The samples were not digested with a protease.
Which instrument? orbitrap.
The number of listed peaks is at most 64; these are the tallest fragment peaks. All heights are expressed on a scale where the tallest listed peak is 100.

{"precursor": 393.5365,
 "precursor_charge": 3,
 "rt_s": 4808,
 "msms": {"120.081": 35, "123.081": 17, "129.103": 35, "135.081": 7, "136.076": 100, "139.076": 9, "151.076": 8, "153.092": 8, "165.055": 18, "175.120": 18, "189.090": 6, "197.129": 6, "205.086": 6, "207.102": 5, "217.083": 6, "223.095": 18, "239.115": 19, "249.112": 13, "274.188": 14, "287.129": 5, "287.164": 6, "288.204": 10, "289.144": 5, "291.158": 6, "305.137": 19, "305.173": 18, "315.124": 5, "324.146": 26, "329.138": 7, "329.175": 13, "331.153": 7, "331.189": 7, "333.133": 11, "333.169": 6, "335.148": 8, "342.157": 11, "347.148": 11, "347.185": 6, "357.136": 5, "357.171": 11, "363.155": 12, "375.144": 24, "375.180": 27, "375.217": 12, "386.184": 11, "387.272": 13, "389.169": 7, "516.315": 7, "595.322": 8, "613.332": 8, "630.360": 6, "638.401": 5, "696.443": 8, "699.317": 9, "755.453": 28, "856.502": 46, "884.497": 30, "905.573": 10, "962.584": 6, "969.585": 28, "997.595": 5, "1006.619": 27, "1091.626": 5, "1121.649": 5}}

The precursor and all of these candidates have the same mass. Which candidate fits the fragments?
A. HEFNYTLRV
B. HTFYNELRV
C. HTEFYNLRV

Candidate B, HTFYNELRV. Matched ions (b and y): 2 for A, 6 for B and 3 for C.

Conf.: 99%
Ion assignments: {"imm. Y": 136.076, "imm. F": 120.081, "b2": 239.115, "y2": 274.188, "y3": 387.272, "b3": 386.184, "y5-NH3": 613.332, "y4": 516.315, "y5": 630.360}